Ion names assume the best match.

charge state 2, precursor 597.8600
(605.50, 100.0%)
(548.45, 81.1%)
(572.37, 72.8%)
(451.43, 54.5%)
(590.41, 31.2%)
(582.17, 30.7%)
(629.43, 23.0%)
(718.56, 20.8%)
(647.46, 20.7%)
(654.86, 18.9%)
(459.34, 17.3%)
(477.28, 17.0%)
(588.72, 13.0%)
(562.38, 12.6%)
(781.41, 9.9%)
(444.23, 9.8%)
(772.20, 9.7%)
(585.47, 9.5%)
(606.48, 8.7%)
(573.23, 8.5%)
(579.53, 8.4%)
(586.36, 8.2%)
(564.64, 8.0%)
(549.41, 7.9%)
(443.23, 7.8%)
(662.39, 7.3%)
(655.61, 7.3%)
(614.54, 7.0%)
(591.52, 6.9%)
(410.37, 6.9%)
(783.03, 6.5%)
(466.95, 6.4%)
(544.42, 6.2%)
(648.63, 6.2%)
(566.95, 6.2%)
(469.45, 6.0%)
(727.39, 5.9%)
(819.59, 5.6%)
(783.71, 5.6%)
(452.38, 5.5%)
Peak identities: {"y1 +K(+304.21)": 451.43, "y2 +P": 548.45, "y3 +G": 605.50, "y4 +I": 718.56, "y5 +T": 819.59, "y5++": 410.37, "y6++ +I": 466.95, "b4": 477.28, "b5 +I": 590.41, "b6 +G": 647.46, "b4-H2O": 459.34, "b5-H2O": 572.37, "b6-H2O": 629.43, "a5": 562.38, "y1 13C": 452.38, "y2 13C": 549.41, "b5-H2O 13C": 573.23, "b5 13C": 591.52, "y3 13C": 606.48, "b6 13C": 648.63}
Leading candidate: FDITIGPK(+304.21)
Estimated confidence: 99%
Competing matches: nothing close
Mods: a TMTpro tag on K8
Mass error: +6.2 ppm
Intensity explained: 73%
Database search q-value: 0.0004
From protein: AP-3 complex subunit mu-1 (AP3M1, Q9Y2T2)
Location: 291-298
Organism: Homo sapiens

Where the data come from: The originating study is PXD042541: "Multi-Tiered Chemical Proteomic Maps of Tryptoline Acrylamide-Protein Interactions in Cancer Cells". Taxon: Homo sapiens. Digestion of the proteins employed trypsin. Fragmented using CID. The fragment scans are low resolution (about ±0.5 m/z).